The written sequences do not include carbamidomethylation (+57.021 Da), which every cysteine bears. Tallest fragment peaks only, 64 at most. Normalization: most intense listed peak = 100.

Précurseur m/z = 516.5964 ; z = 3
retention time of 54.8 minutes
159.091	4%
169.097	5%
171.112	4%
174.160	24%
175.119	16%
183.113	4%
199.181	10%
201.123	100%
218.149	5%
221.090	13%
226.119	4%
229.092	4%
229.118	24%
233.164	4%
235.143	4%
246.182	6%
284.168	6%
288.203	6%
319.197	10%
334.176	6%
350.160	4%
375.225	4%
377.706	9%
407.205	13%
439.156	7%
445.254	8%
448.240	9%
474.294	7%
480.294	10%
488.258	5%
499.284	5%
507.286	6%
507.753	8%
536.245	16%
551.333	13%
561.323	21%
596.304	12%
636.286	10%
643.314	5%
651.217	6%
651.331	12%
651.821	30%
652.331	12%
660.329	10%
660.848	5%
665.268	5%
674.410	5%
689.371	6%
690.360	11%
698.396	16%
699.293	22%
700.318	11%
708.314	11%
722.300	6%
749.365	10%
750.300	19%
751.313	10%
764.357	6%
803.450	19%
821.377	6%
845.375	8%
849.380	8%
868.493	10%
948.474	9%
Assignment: DLQDKNCLLETAK, probability 0.99
Modified residues: only the fixed ones
Elemental formula: C64H110N18O24S
Error: +0.8 ppm
Cleavages seen: 8 of 12
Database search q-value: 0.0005
Identified fragments:
159.091	4% "?"
169.097	5% "?"
171.112	4% "?"
174.160	24% "?"
175.119	16% "?"
183.113	4% "?"
199.181	10% "?"
201.123	100% "a2"
218.149	5% "y2"
221.090	13% "?"
226.119	4% "?"
229.092	4% "?"
229.118	24% "b2"
233.164	4% "?"
235.143	4% "?"
246.182	6% "?"
284.168	6% "?"
288.203	6% "?"
319.197	10% "y3"
334.176	6% "?"
350.160	4% "?"
375.225	4% "?"
377.706	9% "?"
407.205	13% "?"
439.156	7% "?"
445.254	8% "?"
448.240	9% "y4"
474.294	7% "?"
480.294	10% "?"
488.258	5% "?"
499.284	5% "?"
507.286	6% "?"
507.753	8% "?"
536.245	16% "?"
551.333	13% "?"
561.323	21% "y5"
596.304	12% "y10 2+"
636.286	10% "?"
643.314	5% "?"
651.217	6% "?"
651.331	12% "y11-H2O 2+"
651.821	30% "y11-NH3 2+"
652.331	12% "?"
660.329	10% "y11 2+"
660.848	5% "?"
665.268	5% "?"
674.410	5% "y6"
689.371	6% "?"
690.360	11% "?"
698.396	16% "?"
699.293	22% "?"
700.318	11% "?"
708.314	11% "?"
722.300	6% "?"
749.365	10% "?"
750.300	19% "?"
751.313	10% "?"
764.357	6% "?"
803.450	19% "?"
821.377	6% "?"
845.375	8% "?"
849.380	8% "?"
868.493	10% "?"
948.474	9% "y8"
Likely also present: ADDHPDVVYETMR, 3+, precursor 516.56. Ions: y1 175.12, y3 407.21, b4 439.16, y4 536.25, b7 750.30

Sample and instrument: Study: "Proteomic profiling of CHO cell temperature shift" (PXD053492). Source species: Cricetulus griseus. Cells were lysed in RIPA buffer with sonication, then digested with trypsin by semi-automated SP3. Peptides were separated by nano C18 reversed-phase LC with a 150 min gradient and analysed by Orbitrap DDA (top 20 HCD) in positive mode. The sample: strain: CHO-K1 (monoclonal antibody producing); material: cells; medium: SFM-II; treatment: 37 °C (no shift). The digest was prepared with trypsin. These are HCD spectra acquired on Orbitrap Eclipse.